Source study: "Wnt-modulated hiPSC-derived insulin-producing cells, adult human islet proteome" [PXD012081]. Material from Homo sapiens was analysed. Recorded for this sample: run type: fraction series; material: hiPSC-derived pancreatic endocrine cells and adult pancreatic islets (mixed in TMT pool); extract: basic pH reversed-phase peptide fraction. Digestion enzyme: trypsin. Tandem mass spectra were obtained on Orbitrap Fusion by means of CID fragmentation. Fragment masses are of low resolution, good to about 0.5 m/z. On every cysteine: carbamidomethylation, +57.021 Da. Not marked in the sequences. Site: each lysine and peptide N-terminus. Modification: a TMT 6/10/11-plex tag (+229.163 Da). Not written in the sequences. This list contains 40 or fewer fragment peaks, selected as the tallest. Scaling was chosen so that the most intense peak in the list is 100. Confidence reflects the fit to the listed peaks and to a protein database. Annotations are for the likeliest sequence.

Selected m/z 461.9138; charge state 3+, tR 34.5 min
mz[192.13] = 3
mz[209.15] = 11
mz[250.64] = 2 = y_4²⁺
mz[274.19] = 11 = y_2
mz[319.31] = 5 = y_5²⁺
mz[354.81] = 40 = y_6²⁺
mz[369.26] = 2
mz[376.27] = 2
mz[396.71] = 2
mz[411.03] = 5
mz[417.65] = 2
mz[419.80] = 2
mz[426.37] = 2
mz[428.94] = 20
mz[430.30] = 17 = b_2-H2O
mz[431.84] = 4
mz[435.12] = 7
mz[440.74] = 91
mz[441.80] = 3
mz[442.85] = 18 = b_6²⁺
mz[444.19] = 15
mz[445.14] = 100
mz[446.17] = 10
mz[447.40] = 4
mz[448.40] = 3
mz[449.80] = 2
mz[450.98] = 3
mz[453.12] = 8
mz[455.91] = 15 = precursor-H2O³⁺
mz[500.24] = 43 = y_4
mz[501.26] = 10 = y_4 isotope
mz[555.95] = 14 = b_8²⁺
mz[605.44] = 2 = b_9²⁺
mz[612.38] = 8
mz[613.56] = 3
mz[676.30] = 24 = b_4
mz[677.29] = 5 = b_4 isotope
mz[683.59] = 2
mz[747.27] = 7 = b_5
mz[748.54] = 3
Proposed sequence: AM[Oxidation]LDAHPEVR
Match probability: 98%
Other possibilities: none found
Modified residues: oxidation on M2; Calculated monoisotopic mass: 1382.7179 Da; Mass error: +1.2 ppm; Protein's organism: Homo sapiens; Measured neutral mass: 1382.720 Da; Stretches of unproven order: A1-D4, P7-E8